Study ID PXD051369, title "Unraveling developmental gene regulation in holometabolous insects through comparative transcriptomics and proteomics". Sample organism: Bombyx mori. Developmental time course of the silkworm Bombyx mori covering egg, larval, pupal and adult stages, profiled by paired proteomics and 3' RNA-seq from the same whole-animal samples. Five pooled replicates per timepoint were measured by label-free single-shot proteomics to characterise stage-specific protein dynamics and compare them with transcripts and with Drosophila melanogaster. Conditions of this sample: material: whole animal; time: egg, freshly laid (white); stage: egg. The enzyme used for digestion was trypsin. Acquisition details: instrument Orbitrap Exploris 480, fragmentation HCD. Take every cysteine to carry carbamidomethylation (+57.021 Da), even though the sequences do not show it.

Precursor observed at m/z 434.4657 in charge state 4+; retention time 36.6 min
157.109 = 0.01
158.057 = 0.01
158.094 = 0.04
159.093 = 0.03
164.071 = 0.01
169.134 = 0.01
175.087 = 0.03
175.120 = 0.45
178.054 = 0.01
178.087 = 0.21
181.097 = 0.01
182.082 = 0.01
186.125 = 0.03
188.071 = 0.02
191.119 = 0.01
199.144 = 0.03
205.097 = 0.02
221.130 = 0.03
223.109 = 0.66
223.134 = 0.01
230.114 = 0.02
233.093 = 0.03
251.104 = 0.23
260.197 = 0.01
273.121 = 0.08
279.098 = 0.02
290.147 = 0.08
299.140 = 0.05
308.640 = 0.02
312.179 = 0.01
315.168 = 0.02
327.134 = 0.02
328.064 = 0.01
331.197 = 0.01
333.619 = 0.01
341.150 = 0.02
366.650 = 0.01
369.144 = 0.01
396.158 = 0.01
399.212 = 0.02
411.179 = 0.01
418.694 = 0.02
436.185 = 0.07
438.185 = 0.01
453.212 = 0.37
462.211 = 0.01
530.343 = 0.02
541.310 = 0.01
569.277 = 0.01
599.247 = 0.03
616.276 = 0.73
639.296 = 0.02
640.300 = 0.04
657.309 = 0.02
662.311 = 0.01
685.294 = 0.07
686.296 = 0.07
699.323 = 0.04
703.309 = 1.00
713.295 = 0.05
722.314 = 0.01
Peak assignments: 157.109 (y1-H2O), 158.094 (y1-NH3), 159.093 (imm(W)), 175.120 (y1), 186.125 (b2), 315.168 (b3), 399.212 (y3), 418.694 (y8^2+), 462.211 (y9^2+), 569.277 (y11^2+), 662.311 (y12^2+), 699.323 (y7)
Assignment: GKEPWTLSHGGADHSR - 0.90
Formula: C74H111N25O24
Explained intensity: 14%
Cleavages seen: 9 of 15
Taxon: Bombyx mori
Observed mass: 1733.834 Da